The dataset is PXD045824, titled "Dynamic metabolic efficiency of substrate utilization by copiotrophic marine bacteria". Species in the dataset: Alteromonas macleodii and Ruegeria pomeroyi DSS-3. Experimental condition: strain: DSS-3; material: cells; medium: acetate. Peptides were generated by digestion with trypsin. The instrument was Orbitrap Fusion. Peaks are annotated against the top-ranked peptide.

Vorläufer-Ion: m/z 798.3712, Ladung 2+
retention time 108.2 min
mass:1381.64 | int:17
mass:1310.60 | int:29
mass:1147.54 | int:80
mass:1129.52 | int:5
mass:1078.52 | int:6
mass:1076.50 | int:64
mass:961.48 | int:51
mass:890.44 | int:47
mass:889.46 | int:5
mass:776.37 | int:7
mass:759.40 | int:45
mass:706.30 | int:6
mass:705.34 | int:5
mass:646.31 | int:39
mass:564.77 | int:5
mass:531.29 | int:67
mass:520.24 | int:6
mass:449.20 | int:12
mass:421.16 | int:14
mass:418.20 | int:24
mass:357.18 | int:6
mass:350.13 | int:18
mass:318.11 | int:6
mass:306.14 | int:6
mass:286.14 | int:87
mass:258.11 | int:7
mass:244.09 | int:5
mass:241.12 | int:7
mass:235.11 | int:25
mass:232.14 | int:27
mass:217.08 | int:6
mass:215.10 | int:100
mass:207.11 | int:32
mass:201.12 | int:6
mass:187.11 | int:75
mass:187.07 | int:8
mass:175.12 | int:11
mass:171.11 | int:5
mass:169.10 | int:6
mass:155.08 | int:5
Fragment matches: 171.11 is internal-VA | 175.12 is y1 | 187.07 is internal-AD | 187.11 is a2 | 207.11 is internal-AY-28 | 215.10 is b2 | 232.14 is y2 | 235.11 is internal-AY | 244.09 is internal-GEG | 258.11 is internal-ADA | 286.14 is b3 | 306.14 is internal-AYA | 318.11 is internal-DAM | 350.13 is internal-YAD | 357.18 is internal-LGEG | 418.20 is y4 | 449.20 is b4 | 520.24 is b5 | 531.29 is y5 | 646.31 is y6 | 706.30 is b7 | 759.40 is y7 | 890.44 is y8 | 961.48 is y9 | 1076.50 is y10 | 1147.54 is y11 | 1310.60 is y12 | 1381.64 is y13
ID: DVAYADAMIDLGEGR
Conf.: very strong, 99%
Chemical formula: C67H106N18O25S | Theoretical neutral mass: 1594.7297 Da | Mass error: -1.2 ppm | Share of listed intensity explained: 92% | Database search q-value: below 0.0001 | Residues whose order the peaks leave open: D1-V2, G12-E13